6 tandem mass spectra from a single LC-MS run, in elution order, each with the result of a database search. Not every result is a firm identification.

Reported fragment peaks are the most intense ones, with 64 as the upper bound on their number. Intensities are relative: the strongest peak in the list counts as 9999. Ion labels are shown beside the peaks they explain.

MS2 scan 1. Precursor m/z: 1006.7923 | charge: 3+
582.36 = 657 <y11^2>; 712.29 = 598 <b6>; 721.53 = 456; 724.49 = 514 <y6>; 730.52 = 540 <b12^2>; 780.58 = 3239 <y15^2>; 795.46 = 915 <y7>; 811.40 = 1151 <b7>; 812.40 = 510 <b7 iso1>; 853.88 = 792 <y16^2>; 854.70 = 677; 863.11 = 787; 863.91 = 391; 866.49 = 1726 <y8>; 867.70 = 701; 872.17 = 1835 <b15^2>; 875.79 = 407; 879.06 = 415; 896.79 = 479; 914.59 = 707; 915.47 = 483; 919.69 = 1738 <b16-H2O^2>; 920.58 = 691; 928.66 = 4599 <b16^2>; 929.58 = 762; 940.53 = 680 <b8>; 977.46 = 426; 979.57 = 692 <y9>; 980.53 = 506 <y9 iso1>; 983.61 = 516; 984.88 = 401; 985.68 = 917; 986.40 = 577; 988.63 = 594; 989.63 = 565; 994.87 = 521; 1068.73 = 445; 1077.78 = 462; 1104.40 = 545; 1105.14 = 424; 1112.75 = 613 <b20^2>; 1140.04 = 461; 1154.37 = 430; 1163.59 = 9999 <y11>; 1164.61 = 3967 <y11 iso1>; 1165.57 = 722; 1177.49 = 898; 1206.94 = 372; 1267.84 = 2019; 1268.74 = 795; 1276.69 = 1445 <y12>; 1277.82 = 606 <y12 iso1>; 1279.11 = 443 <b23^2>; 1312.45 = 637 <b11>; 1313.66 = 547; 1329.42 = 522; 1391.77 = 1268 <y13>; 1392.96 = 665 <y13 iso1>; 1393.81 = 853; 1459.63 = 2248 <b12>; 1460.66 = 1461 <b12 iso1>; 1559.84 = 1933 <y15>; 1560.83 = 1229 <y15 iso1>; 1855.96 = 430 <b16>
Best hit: SHC(cam)IAE(me)VENDE(me)M(ox)PADLPSLAADFVESK
P(correct): 35%
Alternative assignments: SHC(cam)IAE(me)VE(me)NDEM(ox)PADLPSLAADFVESK 25%; SHC(cam)IAE(me)VEND(me)EM(ox)PADLPSLAADFVESK 25%
Localization is not certain.
Protein's organism: Homo sapiens

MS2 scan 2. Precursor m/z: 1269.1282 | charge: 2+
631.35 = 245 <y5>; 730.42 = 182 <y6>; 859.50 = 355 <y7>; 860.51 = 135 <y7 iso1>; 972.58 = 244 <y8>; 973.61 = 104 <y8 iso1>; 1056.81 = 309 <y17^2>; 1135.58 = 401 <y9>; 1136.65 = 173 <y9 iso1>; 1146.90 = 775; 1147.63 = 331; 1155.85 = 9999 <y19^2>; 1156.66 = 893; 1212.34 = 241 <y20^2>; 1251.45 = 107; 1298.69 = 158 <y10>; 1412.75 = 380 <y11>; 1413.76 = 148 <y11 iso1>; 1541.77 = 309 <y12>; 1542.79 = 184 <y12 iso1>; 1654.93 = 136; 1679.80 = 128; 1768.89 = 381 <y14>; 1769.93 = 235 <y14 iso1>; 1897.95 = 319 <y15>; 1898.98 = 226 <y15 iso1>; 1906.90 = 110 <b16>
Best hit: NIPTVN(deam)ENLENYYLEVNQLEK
P(correct): 45%
Alternative assignments: NIPTVNEN(deam)LENYYLEVNQLEK 40%; NIPTVNENLEN(deam)YYLEVNQLEK 5%
Localization is not certain.
Protein's organism: Homo sapiens

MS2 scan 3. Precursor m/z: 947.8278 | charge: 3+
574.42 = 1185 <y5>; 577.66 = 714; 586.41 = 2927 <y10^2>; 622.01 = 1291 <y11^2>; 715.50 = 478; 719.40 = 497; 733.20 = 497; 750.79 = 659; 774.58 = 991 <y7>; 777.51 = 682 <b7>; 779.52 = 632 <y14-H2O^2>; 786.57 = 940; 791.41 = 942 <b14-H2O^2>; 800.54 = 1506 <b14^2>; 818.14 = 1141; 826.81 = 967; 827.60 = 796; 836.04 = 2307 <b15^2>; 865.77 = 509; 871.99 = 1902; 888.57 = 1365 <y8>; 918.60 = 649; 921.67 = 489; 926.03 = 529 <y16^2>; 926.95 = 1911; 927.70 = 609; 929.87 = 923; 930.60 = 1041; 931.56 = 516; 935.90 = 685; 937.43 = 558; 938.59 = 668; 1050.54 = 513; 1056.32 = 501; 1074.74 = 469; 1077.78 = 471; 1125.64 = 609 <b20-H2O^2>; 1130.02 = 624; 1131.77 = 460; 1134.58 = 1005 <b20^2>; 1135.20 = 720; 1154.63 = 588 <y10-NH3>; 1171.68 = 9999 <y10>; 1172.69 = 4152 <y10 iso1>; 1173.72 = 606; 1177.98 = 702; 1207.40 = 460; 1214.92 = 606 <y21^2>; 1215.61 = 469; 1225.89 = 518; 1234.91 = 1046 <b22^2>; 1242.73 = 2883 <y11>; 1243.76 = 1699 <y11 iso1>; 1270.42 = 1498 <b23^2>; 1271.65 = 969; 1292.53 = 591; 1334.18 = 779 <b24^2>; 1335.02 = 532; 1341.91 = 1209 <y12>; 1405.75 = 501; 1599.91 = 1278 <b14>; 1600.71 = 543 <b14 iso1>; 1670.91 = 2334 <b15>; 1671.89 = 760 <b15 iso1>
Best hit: LQDGLLHITTC(pam)SFVAPWNSLSLAQR
P(correct): 70%
Alternative assignments: none

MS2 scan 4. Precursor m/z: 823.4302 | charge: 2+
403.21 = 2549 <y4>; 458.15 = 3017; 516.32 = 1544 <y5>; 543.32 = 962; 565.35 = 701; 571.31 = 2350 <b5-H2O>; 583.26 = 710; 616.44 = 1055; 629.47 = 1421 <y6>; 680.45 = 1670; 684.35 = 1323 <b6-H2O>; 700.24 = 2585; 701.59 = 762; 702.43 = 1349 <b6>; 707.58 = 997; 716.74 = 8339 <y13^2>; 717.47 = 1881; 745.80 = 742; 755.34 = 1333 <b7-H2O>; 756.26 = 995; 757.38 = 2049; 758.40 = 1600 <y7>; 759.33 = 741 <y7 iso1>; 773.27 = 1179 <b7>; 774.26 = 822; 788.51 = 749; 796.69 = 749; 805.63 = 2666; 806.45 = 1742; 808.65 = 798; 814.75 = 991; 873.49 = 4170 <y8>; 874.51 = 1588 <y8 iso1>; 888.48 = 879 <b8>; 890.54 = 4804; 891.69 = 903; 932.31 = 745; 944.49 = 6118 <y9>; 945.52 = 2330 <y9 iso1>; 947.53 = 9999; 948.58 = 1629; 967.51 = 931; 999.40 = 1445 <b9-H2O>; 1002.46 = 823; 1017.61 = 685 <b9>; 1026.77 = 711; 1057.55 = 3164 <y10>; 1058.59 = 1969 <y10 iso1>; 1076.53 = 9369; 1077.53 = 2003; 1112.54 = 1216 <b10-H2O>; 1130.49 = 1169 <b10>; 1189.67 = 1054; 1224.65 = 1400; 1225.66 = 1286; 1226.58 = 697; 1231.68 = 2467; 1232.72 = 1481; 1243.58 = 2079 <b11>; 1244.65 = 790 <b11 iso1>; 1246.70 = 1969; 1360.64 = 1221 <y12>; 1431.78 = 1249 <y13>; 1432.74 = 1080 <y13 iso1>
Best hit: TIAE(me)C(cam)LADELINAAK
P(correct): 90%
Alternative assignments: none
Protein's organism: Homo sapiens

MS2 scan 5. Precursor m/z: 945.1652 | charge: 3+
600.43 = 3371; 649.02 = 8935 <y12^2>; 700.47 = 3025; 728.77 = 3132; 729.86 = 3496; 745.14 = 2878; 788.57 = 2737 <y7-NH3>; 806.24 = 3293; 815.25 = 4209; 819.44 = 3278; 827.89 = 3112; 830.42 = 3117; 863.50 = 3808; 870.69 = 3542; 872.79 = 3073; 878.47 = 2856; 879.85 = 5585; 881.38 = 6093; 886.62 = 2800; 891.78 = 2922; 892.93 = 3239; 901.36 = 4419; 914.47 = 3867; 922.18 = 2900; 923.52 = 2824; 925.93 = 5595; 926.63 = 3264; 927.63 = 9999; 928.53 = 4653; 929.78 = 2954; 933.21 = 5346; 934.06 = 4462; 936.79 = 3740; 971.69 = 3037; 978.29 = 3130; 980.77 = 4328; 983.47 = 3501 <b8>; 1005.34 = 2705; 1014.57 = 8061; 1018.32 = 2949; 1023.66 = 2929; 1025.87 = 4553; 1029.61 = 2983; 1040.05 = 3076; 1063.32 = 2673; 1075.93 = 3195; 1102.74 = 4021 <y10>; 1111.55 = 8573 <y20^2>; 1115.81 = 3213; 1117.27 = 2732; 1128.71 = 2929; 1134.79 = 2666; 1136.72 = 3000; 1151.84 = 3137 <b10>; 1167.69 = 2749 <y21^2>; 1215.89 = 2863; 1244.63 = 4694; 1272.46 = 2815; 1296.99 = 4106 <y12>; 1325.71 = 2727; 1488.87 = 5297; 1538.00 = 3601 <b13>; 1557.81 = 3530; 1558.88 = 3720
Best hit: WSPELPVC(pam)APIIC(cam)PPPSIPTFATLR
P(correct): 25%
Alternative assignments: none

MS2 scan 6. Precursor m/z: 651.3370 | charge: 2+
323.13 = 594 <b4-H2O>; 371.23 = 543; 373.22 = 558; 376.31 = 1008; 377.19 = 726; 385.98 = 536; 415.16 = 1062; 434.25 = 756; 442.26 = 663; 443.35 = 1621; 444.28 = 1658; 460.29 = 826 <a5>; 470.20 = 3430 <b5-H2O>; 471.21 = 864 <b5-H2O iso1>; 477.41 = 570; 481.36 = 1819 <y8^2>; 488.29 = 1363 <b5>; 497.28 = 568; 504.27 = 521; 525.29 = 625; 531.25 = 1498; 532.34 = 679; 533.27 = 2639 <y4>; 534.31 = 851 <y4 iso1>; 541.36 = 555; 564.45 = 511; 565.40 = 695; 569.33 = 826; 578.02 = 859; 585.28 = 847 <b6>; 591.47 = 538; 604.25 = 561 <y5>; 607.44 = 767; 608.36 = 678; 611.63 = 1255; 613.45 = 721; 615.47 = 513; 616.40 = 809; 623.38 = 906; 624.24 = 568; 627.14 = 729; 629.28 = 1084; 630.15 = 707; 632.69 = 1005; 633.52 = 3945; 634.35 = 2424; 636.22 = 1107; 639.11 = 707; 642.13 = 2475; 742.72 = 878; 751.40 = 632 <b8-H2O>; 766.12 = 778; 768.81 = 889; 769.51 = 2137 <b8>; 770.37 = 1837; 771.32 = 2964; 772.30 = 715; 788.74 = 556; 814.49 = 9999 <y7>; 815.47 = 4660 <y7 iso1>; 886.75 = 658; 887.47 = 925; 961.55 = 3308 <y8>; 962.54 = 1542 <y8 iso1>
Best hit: GPSVFPLAPC(cam)SR(me)
P(correct): 85%
Alternative assignments: none

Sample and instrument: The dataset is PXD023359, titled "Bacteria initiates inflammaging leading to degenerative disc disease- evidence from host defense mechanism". This one is from Homo sapiens. Conditions of this sample: clinical group: herniated disc. Proteolytic enzyme: trypsin. Acquisition details: instrument LTQ Orbitrap Velos, fragmentation CID. The fragment scans are low resolution (about ±0.5 m/z).